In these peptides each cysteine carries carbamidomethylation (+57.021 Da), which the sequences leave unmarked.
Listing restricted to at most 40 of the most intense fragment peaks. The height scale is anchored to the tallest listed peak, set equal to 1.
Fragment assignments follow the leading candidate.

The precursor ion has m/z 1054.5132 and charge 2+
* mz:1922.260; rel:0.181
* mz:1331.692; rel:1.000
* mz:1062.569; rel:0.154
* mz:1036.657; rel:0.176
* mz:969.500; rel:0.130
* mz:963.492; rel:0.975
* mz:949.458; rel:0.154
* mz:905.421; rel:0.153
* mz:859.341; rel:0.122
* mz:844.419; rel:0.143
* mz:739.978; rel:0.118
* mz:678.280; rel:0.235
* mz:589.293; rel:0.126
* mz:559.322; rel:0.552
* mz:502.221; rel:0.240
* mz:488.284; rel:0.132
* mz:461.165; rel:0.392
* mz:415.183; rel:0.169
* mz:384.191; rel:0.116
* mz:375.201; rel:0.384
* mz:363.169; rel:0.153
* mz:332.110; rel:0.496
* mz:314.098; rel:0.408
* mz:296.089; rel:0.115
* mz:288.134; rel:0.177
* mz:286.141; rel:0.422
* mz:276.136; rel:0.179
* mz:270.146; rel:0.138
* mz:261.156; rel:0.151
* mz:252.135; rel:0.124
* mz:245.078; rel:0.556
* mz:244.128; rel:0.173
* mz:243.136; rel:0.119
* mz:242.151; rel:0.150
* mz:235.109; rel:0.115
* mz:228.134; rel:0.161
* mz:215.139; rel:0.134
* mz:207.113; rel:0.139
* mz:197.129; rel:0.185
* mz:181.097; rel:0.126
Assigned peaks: 261.156 y2, 375.201 y3, 488.284 y4, 559.322 y5, 963.492 y9, 1062.569 y10, 1331.692 y13, 286.141 b3, 415.183 b4, 502.221 b5, 244.128 y2-NH3, 207.113 internal-SF-CO, 228.134 internal-LN, 235.109 internal-SF, 245.078 internal-DE, 252.135 internal-PTA-H2O, 270.146 internal-PTA, 276.136 internal-FQ, 314.098 internal-DES-H2O, 332.110 internal-DES, 363.169 internal-SFQ
Likeliest peptide: AVDESFQPTAVGFAEALNNK
Confidence: high
Mods: none
Formula: C93H142N24O32
Precursor mass error: -4.9 ppm
Explained intensity: 69%
Bonds covered: 10 of 19
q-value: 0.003
Observed mass: 2107.012 Da
Order not shown by the fragments: A1-D3, F6-Q7, P8-A10, G12-E15, N19-K20

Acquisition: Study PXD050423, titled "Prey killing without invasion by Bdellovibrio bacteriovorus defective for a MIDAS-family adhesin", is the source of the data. Sample conditions: organism: Escherichia coli prey with Bdellovibrio bacteriovorus predator; strain: B. bacteriovorus HD100 Δbd0875 on E. coli S17-1; material: empty bdelloplasts enriched by Percoll gradient; genotype: predator deletion of bd0875 (MIDAS adhesin). The enzyme used for digestion was trypsin. Instrument: Q Exactive; fragmentation: HCD.